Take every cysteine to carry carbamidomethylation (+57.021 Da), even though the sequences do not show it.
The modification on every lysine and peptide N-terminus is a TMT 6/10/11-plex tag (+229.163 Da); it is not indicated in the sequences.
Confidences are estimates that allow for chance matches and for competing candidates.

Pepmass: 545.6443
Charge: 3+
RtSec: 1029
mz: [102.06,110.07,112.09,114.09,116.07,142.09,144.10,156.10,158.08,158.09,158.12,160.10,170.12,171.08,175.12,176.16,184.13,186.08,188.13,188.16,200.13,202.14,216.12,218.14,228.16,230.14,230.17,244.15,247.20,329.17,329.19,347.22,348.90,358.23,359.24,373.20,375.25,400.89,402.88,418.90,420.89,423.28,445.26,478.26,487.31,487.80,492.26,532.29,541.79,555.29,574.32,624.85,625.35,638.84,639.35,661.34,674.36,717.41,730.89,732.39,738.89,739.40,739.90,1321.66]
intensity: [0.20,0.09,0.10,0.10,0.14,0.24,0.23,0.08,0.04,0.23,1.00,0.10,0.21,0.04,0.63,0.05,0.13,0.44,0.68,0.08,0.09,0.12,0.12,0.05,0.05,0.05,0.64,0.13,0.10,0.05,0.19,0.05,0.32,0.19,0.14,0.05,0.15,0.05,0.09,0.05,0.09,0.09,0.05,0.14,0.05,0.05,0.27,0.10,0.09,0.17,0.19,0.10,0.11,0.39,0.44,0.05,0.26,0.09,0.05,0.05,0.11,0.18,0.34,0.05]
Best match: QSSEEKEAIR 0.99
PTMs: only the fixed ones | Theoretical neutral mass: 1633.9041 Da | Precursor error: +4.3 ppm | Matched intensity: 34% | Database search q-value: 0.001 | Protein's organism: Mus musculus | Neutral mass: 1633.911 Da | Residues whose order the peaks leave open: none
Peak labels: 102.06 [imm(E)] | 112.09 [imm(R-17)] | 158.09 [y1-17] | 175.12 [y1] | 230.17 [cleaved tag] | 358.23 [b1] | 359.24 [y3] | 423.28 [y5(2+)] | 445.26 [b2] | 487.80 [y6(2+)] | 532.29 [b3] | 574.32 [b6(2+)] | 638.84 [b7(2+)] | 639.35 [y9(2+)] | 661.34 [b4] | 674.36 [b8(2+)]

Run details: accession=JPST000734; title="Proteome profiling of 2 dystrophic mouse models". Taxon: Mus musculus. The sample: strain: C57BL/6 background; material: tibialis anterior muscle; health: mixed: healthy and Duchenne muscular dystrophy models; time: 80 weeks of age; multiplexed genotypes: wild type, mdx, mdx52 (3 mice each); fraction: IEF fraction 69. The protease used was trypsin. Acquired on Q Exactive with HCD.